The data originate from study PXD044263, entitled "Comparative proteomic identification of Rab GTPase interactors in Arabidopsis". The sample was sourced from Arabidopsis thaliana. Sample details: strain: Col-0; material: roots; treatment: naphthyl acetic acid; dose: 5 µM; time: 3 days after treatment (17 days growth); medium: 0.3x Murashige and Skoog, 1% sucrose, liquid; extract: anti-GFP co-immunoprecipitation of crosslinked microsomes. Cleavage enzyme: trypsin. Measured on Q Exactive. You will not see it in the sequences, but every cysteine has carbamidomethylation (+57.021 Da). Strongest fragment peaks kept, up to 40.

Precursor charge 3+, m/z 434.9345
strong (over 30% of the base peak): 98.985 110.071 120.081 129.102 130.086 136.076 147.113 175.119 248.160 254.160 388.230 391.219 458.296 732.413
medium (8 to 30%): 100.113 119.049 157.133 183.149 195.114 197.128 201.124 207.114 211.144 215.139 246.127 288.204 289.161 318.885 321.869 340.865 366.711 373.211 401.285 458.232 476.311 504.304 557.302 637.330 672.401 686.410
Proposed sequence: RPHIIDLPLTK (99%)
Elemental formula: C60H103N17O15
Backbone bonds with an ion: 8 of 10
Neutral mass: 1301.782 Da
Assigned peaks: 129.102 [y1-H2O], 391.219 [b3], 732.413 [b6], 110.071 [Imm-H], 147.113 [y1], 130.086 [y1-NH3], 458.296 [y4], 248.160 [y2], 254.160 [b2], 373.211 [b3-H2O], 366.711 [b6 2+], 504.304 [b4], 686.410 [y6], 476.311 [a4]